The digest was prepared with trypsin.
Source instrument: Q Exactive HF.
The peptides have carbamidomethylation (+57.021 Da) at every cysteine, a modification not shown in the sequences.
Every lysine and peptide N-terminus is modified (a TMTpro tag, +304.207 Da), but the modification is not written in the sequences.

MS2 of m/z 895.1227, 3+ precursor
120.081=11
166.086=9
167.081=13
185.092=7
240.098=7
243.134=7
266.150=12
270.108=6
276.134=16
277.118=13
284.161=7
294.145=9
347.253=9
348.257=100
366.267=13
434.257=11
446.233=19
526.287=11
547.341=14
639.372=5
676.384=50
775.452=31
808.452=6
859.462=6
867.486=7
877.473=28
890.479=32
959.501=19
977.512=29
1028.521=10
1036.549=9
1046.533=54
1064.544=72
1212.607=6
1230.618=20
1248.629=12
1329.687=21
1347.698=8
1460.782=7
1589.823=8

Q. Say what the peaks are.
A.
120.081 → Imm-F
166.086 → y1
167.081 → int SP-H2O
185.092 → int SP
243.134 → int IE
266.150 → int PSV-H2O
276.134 → y2-H2O
277.118 → y2-NH3
284.161 → int PSV
294.145 → y2
434.257 → b1
526.287 → int PSVLE
547.341 → b2
639.372 → int PSVLEI
676.384 → b3
775.452 → b4
890.479 → b5
959.501 → b6-H2O
977.512 → b6
1036.549 → a7
1046.533 → b7-H2O
1064.544 → b7
1230.618 → b9-H2O
1248.629 → b9
1329.687 → b10-H2O
1347.698 → b10
1460.782 → b11
1589.823 → b12

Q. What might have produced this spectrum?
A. EIEVDSSPSVLEILDTAGTEQF
How sure: almost certain, 99%

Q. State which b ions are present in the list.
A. b1, b2, b3, b4, b5, b6, b7, b9, b10, b11 and b12.

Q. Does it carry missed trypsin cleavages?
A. Count: 0.

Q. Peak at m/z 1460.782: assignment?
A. For m/z 1460.782, the assignment is b11: the first 11 residues (EIEVDSSPSVL), charge 1+.